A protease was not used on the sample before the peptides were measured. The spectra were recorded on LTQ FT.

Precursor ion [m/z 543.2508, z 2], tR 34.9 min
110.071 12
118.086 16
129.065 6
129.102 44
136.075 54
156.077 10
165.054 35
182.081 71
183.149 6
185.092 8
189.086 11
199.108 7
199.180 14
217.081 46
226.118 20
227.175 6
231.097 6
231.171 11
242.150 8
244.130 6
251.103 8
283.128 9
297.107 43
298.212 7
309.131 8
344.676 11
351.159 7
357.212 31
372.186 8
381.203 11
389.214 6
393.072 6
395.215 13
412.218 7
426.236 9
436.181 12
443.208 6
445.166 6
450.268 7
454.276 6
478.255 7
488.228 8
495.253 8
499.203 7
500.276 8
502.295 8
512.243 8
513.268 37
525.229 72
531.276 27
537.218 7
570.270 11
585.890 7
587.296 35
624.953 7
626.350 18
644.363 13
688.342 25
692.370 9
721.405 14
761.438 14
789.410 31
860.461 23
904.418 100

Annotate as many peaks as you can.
[(136.075, "immonium Y"), (182.081, "y1"), (297.107, "y2"), (344.676, "b6^2"), (488.228, "b4"), (499.203, "y4"), (570.270, "b5-17"), (587.296, "b5"), (688.342, "b6"), (904.418, "b8")]

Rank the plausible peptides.
KMNNVTTDY (99%)